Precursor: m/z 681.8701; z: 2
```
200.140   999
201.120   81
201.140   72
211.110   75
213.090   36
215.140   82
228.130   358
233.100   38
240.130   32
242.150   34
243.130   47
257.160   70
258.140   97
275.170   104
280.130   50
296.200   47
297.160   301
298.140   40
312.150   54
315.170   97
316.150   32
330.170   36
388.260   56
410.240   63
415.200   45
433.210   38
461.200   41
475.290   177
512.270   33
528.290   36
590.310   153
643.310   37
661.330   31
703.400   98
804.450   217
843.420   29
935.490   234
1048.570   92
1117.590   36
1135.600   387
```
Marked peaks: a2 200.140; y10 1135.600; b2 228.130; b3-H2O 297.160; y8 935.490; y7 804.450; y4 475.290; y5 590.310; y2 275.170; y6 703.400; y2-NH3 258.140; b3 315.170; y9 1048.570; internal-TL 215.140; b2-NH3 211.110; y2-H2O 257.160; b4-H2O 410.240; y3 388.260; b3-NH3 298.140; internal-SLMT 433.210; b6-NH3 643.310; y10-H2O 1117.590; internal-LQ 242.150; internal-LDS 316.150
Candidate sequences:
  NISLMTLDSLQK [99%]
Formula: C58H103N15O20S
Calculated mass: 1361.7225 Da
Explained intensity: 85%
Bonds covered: 9 of 11
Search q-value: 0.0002
Neutral mass: 1361.726 Da
Residues the ladder does not order: N1-I2, Q11-K12

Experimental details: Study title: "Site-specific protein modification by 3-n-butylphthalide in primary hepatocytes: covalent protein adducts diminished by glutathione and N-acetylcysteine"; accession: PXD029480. The sample was taken from Rattus norvegicus. The enzyme used for digestion was trypsin. Spectrometer: Q Exactive HF-X.